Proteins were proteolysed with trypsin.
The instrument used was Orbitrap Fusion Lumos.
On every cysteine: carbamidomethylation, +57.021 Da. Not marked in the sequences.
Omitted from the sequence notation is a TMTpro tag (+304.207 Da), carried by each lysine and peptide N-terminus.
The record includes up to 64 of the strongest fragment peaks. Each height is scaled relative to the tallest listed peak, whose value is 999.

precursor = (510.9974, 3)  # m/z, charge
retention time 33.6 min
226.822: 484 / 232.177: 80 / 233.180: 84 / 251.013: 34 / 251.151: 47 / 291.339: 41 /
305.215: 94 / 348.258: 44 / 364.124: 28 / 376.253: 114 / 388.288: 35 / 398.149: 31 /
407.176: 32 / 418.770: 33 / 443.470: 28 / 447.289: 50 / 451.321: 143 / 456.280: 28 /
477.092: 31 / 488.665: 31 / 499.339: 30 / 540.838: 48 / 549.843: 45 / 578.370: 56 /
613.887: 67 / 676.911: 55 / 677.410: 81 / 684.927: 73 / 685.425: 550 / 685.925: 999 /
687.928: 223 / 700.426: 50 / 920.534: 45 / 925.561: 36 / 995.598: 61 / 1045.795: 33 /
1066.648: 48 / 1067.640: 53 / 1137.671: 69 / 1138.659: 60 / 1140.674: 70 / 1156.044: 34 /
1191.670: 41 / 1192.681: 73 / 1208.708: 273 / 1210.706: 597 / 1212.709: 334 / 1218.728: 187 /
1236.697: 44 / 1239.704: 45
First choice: AASGGKK
Conf.: 0.85
Mass error: -0.5 ppm | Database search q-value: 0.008
Assigned peaks: y1 451.32 | y4^2 499.34 | y6^2 578.37 | b1 376.25 | b2 447.29 | b6^2 540.84 | a1 348.26 | tag ion 305.22